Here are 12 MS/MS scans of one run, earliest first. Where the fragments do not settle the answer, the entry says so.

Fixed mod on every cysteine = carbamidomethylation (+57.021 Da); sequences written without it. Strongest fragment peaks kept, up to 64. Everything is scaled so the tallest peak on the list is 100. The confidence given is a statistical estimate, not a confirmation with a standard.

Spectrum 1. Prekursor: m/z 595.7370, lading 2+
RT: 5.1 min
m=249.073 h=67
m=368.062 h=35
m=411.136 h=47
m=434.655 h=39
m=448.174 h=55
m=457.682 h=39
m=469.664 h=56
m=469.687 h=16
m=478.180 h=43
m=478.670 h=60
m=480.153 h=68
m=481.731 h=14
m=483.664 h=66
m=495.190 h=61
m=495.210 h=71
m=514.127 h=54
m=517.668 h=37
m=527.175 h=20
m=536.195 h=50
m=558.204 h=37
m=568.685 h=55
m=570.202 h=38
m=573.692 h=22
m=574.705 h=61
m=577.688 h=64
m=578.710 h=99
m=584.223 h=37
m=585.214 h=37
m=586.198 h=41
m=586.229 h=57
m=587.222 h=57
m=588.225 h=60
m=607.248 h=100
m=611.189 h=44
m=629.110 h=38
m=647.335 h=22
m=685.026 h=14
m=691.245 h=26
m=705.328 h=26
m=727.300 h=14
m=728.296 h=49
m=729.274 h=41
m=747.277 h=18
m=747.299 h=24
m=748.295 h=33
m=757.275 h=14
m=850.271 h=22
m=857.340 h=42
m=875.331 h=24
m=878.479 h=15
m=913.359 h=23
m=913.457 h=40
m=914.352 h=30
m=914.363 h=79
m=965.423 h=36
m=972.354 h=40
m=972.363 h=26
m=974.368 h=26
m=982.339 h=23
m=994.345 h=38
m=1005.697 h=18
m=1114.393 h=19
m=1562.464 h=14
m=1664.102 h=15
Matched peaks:
y4: 584.223
y5: 747.277
y6: 875.331
y7^2: 495.190
b5: 607.248
b6: 850.271
y7-NH3: 972.363
p-NH3^2: 587.222
Candidates:
1. SNNQYY[+79.9663]HGK - 0.85
2. none of these - 0.15
Error: +3.4 ppm
Share of listed intensity explained: 14%
From protein: Terminal nucleotidyltransferase 4B (TENT4B, Q8NDF8)
Order not shown by the fragments: S1-N2, H7-K9

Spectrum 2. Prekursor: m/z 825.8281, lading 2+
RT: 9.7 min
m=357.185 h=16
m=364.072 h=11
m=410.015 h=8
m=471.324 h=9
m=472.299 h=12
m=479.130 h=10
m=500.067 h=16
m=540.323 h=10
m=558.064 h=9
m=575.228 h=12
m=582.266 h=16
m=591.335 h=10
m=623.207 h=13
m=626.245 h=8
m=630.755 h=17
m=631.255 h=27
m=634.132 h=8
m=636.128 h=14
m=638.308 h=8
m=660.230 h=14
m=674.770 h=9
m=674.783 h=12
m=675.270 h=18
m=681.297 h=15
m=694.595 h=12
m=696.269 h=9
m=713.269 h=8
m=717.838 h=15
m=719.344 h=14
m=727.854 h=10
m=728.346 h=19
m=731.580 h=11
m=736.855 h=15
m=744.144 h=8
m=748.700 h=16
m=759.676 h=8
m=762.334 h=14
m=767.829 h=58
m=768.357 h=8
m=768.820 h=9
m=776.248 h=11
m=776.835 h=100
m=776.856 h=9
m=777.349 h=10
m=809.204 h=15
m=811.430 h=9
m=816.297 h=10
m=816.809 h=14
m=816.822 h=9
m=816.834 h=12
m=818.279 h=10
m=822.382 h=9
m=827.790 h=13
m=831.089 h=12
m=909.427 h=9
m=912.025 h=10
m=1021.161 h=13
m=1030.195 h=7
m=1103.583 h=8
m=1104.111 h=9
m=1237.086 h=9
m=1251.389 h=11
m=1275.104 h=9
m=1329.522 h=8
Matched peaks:
y5: 638.308
y7: 822.382
y8: 909.427
y11^2: 630.755
b6: 575.228
y5-H3PO4: 540.323
y8-H3PO4: 811.430
y12-H2O: 1329.522
p-H3PO4^2: 776.835
p-H2O^2: 816.822
internal PSS[+79.9663]SPS: 623.207
Candidates:
1. SSESPSS[+79.9663]SPSS[+79.9663]PARK - 0.65
2. SSESPS[+79.9663]SSPSS[+79.9663]PARK - 0.15
3. SSESPSSS[+79.9663]PSS[+79.9663]PARK - 0.05
4. none of these - 0.15
Localization is not certain.
From protein: Protein DOP1B (DOP1B, Q9Y3R5)

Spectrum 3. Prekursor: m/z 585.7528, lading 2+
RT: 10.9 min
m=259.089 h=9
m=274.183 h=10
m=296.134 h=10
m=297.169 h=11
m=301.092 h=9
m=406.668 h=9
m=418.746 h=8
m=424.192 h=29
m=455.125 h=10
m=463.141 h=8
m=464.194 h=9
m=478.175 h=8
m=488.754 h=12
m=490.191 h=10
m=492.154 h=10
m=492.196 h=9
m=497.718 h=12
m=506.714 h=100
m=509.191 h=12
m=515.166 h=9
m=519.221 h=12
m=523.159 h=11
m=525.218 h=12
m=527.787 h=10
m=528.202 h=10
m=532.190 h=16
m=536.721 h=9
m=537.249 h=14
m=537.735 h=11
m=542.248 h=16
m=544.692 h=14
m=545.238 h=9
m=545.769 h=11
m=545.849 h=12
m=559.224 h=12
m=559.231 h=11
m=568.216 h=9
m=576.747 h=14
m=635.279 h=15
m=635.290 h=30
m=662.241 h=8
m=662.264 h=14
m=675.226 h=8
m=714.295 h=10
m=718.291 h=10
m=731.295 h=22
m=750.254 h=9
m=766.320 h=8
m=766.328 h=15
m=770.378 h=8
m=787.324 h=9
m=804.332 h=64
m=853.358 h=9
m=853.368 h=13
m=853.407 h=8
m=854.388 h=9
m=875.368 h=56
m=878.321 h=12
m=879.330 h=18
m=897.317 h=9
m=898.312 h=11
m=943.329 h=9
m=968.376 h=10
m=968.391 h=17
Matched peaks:
y2: 274.183
y6: 804.332
y7: 875.368
y8^2: 506.714
b3: 296.134
b5: 424.192
b8: 897.317
y8-H2O^2: 497.718
b7-H2O: 750.254
p-H2O^2: 576.747
Candidates:
1. SAHAGTY[+79.9663]EVR - 0.99
Error: +3.8 ppm
Share of listed intensity explained: 34%
From protein: Translocon-associated protein subunit delta (SSR4, P51571)
Order not shown by the fragments: S1-A2, T6-E8, V9-R10

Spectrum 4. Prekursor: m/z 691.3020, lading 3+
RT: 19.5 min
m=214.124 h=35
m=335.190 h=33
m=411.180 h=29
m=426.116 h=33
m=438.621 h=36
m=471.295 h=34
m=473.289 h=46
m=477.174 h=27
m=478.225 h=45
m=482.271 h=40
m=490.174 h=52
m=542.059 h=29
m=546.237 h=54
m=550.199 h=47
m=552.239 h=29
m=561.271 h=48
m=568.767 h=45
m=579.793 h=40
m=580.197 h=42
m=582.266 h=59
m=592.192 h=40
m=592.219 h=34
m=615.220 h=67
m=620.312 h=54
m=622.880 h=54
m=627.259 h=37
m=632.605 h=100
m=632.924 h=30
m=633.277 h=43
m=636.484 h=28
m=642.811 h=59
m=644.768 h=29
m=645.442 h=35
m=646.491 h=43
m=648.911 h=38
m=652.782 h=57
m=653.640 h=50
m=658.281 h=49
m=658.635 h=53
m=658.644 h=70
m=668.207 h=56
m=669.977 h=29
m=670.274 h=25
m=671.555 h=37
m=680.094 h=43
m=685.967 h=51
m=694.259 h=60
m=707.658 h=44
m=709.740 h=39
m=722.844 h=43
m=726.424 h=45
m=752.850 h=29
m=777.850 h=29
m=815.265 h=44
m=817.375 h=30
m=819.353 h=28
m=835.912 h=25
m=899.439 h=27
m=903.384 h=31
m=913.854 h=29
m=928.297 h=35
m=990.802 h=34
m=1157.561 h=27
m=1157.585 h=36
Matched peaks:
y4: 471.295
b16^2: 913.854
b11-H3PO4^2: 561.271
b12-H3PO4^2: 644.768
p-H3PO4^3: 658.644
Candidates:
1. SRSSHS[+79.9663]LPSEAS[+79.9663]SQPQVK - 0.15
2. SRSSHSLPS[+79.9663]EAS[+79.9663]SQPQVK - 0.10
3. S[+79.9663]RSSHS[+79.9663]LPSEASSQPQVK - 0.05
4. none of these - 0.70
Localization is not certain.

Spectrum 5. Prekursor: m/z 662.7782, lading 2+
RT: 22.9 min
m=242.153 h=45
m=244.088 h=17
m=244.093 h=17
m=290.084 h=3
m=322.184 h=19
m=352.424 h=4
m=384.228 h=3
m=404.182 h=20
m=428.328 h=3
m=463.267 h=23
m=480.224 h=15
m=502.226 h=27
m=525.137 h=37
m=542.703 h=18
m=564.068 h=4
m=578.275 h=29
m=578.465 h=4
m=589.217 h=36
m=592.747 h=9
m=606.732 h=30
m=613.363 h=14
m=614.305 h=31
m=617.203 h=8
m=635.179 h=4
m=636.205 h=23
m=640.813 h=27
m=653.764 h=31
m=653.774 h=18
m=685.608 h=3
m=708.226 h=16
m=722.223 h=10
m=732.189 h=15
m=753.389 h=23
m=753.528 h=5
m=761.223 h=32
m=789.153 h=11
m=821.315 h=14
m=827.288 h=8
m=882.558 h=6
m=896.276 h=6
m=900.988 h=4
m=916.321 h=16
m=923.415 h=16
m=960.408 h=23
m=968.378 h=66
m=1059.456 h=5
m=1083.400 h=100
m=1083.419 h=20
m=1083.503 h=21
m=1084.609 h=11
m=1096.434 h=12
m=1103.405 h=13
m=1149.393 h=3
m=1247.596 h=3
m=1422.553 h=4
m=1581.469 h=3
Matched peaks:
y6: 578.275
y7: 821.315
y8: 968.378
y9: 1083.400
b2: 242.153
b9-H2O: 1103.405
p-H2O^2: 653.774
Candidates:
1. LQDFY[+79.9663]DSTAGK - 0.90
Error: +2.6 ppm
Share of listed intensity explained: 29%
From protein: 5'-deoxynucleotidase HDDC2 (HDDC2, Q7Z4H3)
Order not shown by the fragments: L1-Q2, D6-K11

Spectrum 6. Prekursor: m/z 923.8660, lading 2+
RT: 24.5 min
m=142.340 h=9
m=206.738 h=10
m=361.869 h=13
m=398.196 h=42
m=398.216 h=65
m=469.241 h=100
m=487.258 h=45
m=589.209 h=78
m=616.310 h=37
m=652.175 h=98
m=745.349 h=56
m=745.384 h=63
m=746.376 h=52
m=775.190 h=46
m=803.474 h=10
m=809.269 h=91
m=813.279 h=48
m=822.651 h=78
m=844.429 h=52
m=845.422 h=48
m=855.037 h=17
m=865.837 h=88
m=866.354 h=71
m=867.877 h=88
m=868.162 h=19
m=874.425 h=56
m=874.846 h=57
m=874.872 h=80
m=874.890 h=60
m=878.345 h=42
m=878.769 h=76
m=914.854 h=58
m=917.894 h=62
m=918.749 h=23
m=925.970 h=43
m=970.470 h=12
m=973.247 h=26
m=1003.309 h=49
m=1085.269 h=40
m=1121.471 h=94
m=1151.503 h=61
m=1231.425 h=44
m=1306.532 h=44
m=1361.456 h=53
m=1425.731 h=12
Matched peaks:
y4: 487.258
y5: 616.310
y6: 745.349
y7: 844.429
b6: 775.190
b8: 1003.309
b10: 1231.425
p-H3PO4^2: 874.872
p-H2O^2: 914.854
Candidates:
1. VPS[+79.9663]S[+79.9663]DEEVVEEPQSR - 0.90
Error: +5.6 ppm
Share of listed intensity explained: 20%
From protein: 182 kDa tankyrase-1-binding protein (TNKS1BP1, Q9C0C2)
Order not shown by the fragments: V1-E6, E7-V8, P12-R15

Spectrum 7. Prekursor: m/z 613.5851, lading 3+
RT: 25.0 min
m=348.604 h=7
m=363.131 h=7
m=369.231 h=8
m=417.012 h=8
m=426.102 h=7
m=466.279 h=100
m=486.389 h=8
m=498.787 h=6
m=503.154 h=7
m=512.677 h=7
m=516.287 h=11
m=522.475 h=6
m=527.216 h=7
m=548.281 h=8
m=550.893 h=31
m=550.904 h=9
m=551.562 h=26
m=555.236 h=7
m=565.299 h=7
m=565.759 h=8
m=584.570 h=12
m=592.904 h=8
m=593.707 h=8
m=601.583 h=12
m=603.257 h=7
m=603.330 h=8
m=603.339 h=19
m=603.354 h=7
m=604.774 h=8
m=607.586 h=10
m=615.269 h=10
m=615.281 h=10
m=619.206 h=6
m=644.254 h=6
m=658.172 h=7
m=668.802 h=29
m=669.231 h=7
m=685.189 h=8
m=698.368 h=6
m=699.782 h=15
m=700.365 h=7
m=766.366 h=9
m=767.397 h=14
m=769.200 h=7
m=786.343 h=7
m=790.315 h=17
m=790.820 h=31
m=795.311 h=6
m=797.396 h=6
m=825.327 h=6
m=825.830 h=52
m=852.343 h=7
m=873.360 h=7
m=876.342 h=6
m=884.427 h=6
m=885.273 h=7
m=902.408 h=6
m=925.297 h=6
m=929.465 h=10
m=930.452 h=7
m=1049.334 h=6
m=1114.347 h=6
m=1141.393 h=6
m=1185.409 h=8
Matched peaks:
y3: 369.231
y4: 466.279
y5: 603.339
y7: 929.465
y10^2: 668.802
y11^2: 790.315
y11^3: 527.216
y12^2: 825.830
y12^3: 550.893
b4: 503.154
p-H2O^3: 607.586
y11^2 isotope: 790.820
Candidates:
1. STAY[+79.9663]EDYYYHPPPR - 0.95
Error: -0.8 ppm
Share of listed intensity explained: 44%
From protein: Heterogeneous nuclear ribonucleoprotein R (HNRNPR, O43390)
Order not shown by the fragments: S1-T2, E5-Y7, P12-R14

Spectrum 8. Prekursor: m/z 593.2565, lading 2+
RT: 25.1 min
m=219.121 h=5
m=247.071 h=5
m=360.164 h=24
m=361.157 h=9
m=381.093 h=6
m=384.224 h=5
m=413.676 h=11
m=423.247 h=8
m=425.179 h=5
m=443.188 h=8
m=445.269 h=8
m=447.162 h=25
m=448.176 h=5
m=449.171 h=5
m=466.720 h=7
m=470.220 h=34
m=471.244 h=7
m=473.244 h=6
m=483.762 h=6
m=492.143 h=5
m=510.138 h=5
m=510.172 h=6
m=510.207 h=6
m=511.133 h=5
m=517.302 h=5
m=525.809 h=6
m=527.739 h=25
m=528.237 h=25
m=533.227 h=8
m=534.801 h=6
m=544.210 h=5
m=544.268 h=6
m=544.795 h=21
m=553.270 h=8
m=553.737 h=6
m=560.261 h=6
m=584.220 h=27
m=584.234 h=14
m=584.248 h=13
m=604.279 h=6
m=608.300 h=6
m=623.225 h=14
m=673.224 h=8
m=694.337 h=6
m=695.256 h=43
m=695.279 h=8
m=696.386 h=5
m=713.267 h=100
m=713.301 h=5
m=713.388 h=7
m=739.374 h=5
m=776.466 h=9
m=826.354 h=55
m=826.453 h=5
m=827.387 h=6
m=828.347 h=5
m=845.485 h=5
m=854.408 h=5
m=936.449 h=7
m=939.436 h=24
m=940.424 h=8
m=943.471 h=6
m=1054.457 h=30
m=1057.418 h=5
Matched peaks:
y3: 447.162
y4: 584.220
y5: 713.267
y6: 826.354
y6^2: 413.676
y7: 939.436
y7^2: 470.220
y8: 1054.457
y8^2: 527.739
b2: 247.071
b3: 360.164
b4: 473.244
y5-H2O: 695.256
p-H3PO4^2: 544.268
p-H2O^2: 584.248
internal DLIE: 471.244
internal EHY[+79.9663]: 510.138
internal IEHY[+79.9663]: 623.225
y8^2 isotope: 528.237
Candidates:
1. MDLIEHY[+79.9663]GK - 0.99
Error: +4.0 ppm
Share of listed intensity explained: 62%
From protein: GPN-loop GTPase 2 (GPN2, Q9H9Y4)
Order not shown by the fragments: Y7-K9

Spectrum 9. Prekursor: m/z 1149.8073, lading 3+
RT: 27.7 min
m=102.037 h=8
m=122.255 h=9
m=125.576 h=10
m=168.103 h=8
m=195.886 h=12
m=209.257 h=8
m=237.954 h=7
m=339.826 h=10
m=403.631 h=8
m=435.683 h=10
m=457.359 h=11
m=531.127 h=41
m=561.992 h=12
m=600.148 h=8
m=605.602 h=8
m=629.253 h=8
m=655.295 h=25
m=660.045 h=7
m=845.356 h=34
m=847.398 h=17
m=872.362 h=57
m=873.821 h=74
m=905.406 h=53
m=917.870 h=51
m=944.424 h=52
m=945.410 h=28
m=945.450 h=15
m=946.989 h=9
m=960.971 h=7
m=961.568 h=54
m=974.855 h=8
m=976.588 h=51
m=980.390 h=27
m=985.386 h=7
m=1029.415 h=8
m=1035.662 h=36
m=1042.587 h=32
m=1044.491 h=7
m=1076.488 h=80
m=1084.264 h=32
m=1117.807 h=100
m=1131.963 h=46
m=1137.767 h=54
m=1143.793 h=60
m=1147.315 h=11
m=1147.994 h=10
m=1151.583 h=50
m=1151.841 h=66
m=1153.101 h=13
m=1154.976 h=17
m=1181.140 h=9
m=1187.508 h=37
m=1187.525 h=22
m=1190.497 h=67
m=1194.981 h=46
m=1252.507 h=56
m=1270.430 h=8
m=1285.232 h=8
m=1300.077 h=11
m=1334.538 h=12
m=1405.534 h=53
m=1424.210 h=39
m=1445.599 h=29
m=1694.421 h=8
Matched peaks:
y22^2: 1194.981
y23^2: 1252.507
b7: 845.356
b8: 944.424
b10: 1187.508
y9-H3PO4: 980.390
Candidates:
1. REESPMDVDQPSPSAQDTQSIAS[+79.9663]DGT[+79.9663]PQGEK - 0.30
2. REESPMDVDQPS[+79.9663]PSAQDTQSIASDGT[+79.9663]PQGEK - 0.05
3. REESPMDVDQPS[+79.9663]PSAQDTQSIAS[+79.9663]DGTPQGEK - 0.05
4. none of these - 0.60
Localization is not certain.

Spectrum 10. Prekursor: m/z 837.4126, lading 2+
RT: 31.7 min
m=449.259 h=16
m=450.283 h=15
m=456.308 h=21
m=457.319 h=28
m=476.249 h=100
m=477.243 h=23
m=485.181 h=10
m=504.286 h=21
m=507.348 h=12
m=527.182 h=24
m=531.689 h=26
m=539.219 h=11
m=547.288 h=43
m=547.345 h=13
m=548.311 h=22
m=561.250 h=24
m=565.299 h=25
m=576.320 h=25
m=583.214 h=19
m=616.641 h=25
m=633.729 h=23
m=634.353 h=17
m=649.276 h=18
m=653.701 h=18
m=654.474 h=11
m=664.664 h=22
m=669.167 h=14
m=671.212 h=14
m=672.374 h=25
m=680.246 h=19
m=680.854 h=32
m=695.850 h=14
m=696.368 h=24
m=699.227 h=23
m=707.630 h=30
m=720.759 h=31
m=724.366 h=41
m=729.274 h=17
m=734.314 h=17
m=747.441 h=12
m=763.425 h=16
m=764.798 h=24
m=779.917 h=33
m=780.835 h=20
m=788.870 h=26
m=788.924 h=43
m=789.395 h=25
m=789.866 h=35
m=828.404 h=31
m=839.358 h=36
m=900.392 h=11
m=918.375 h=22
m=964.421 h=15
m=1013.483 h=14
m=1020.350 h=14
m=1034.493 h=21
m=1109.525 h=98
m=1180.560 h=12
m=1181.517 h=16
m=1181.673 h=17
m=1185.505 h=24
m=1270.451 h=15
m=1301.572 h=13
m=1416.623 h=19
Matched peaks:
y10: 1109.525
y11: 1180.560
y13^2: 695.850
y14^2: 724.366
b6: 565.299
b5-H2O: 476.249
b6-H2O: 547.288
b11-NH3: 1034.493
p-H2O^2: 828.404
Candidates:
1. EPGPIAPSTNSS[+79.9663]PVLK - 0.65
2. EPGPIAPSTNS[+79.9663]SPVLK - 0.15
3. none of these - 0.20
Localization is not certain.
From protein: Separin (ESPL1, Q14674)

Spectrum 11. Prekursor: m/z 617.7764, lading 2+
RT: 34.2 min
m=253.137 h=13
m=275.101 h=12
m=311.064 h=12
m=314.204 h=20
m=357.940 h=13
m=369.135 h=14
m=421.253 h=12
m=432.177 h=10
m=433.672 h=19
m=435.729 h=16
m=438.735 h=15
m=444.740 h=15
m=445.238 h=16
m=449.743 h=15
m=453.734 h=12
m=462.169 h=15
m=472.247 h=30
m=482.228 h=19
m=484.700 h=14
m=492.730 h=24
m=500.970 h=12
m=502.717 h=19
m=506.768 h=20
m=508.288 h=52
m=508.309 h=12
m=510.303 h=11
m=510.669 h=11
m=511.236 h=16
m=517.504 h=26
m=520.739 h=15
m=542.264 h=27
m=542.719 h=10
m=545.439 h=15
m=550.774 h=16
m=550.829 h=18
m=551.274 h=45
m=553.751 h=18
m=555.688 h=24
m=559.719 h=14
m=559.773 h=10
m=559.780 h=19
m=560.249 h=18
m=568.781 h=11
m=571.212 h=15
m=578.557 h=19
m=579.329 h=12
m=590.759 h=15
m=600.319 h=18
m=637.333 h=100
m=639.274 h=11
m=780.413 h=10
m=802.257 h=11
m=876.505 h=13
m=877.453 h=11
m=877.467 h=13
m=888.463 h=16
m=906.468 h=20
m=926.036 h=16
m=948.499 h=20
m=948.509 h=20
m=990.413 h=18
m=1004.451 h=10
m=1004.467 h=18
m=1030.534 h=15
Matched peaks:
y3: 421.253
y4: 508.288
y5: 637.333
y8: 1004.451
y8^2: 502.717
y8-H3PO4: 906.468
y8-H3PO4^2: 453.734
p-H3PO4^2: 568.781
Candidates:
1. ETSS[+79.9663]LESFVR - 0.55
2. ETS[+79.9663]SLESFVR - 0.35
Localization is not certain.
From protein: E3 ubiquitin-protein ligase HECTD1 (HECTD1, Q9ULT8)

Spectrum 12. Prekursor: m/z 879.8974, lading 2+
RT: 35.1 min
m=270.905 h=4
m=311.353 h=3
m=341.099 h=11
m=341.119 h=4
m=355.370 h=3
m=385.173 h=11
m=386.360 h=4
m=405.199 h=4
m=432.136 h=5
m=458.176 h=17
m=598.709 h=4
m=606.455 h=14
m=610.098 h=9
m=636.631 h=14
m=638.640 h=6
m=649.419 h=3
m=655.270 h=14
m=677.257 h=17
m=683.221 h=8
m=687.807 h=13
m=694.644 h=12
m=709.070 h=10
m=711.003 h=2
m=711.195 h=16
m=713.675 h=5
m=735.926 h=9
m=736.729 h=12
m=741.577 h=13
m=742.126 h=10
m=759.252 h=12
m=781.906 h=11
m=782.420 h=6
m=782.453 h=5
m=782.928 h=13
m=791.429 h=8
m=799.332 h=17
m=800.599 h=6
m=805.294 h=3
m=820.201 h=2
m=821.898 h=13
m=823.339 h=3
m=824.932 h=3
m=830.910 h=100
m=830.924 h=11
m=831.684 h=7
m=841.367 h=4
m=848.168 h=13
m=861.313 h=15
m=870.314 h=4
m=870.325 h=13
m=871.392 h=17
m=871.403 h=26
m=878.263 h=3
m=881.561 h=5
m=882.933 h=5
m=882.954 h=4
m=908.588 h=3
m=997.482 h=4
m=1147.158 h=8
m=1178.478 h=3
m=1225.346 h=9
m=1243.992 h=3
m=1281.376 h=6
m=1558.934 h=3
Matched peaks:
y11^2: 687.807
b4: 385.173
p-H3PO4^2: 830.910
p-NH3^2: 871.392
Candidates:
1. SPAEGSERLS[+79.9663]LS[+79.9663]PLR - 0.25
2. SPAEGS[+79.9663]ERLSLS[+79.9663]PLR - 0.20
3. S[+79.9663]PAEGSERLSLS[+79.9663]PLR - 0.05
4. none of these - 0.50
Localization is not certain.

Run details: In terms of species, the sample is from Homo sapiens. Conditions of this sample: strain: HEK293T; material: cell lysate; extract: TiO2 phosphopeptide enrichment. Cleaved with trypsin.